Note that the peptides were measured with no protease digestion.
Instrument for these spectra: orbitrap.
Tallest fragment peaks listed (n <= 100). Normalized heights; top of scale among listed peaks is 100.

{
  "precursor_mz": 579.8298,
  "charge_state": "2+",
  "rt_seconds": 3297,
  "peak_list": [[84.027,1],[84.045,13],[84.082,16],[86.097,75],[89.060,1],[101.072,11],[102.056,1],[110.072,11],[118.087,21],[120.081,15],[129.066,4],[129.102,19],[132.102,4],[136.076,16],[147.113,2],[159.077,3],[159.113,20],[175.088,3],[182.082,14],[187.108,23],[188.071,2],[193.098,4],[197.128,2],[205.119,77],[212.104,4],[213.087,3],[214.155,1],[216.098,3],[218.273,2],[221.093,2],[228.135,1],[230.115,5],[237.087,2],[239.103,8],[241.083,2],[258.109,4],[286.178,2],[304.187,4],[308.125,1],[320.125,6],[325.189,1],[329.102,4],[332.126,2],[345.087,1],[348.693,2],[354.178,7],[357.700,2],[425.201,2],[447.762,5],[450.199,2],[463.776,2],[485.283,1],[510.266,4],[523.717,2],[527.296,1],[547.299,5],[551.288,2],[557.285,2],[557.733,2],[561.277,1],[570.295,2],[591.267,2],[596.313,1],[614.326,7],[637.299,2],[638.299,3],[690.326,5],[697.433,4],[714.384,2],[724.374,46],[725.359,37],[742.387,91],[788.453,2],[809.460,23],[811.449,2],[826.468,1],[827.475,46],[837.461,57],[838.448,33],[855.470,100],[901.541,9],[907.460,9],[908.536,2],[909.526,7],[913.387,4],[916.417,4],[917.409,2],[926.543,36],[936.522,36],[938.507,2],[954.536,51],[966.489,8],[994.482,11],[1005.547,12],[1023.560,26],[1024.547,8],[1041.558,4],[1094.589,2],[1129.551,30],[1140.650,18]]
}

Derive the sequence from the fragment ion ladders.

The 2+ precursor ion, m/z 579.8298, has neutral mass 1157.645 Da.

y-ion ladder, read starting at the C-terminus, from H2O plus a proton (19.018):
y1 118.087: +99.069 = V
y2 205.119: +87.032 = S
y3 304.187: +99.068 = V
y ion 788.453: +484.266 = an unread stretch
y ion 901.541: +113.088 = L/I
How far from the last y ion to MH+? 257.11 = a gap (could be A + W, or E + Q, in either order)

Reading from the N-terminal end, the b series starts at a proton (1.007):
b2 258.109: +257.102 = a gap (could be A + W, or E + Q, in either order)
b4 527.296: +269.187 = a gap (could be L/I + R, in either order)
b5 614.326: +87.030 = S
b6 742.387: +128.061 = Q
b7 855.470: +113.083 = L/I
b8 954.536: +99.066 = V
b9 1041.558: +87.022 = S
Last b ion to MH+ minus water: 99.08 = V

Joining the ladders at b 527.296 and y 788.453: 156.09 = R

Result: [gap 257.102]LRSQLVSV, incomplete where a mass is shown. Leu and Ile weigh the same, so both are written L.

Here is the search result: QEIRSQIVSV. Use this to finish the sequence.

257.102 Da is QE, whose residues add up to 257.101.
Total: 1157.640 Da calculated, 1157.645 Da from the precursor.

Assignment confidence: 0.99
Peak assignments: y1 (118.087), y2 (205.119), y3 (304.187), y7 (788.453), y8 (901.541), b2 (258.109), b4 (527.296), b5 (614.326), b6 (742.387), b7 (855.470), b8 (954.536), b9 (1041.558), y2-H2O (187.108), y3-H2O (286.178), b2-NH3 (241.083), b4-NH3 (510.266), b5-H2O (596.313), b6-H2O (724.374), b6-NH3 (725.359), b7-H2O (837.461), b7-NH3 (838.448), b8-H2O (936.522), b9-H2O (1023.560), b9-NH3 (1024.547), a1 (101.072), a2 (230.115), a7 (827.475), a8 (926.543), int. SQ (216.098), int. IRSQ (485.283), imm. E-H2O (84.045), imm. L/I (86.097), imm. E (102.056)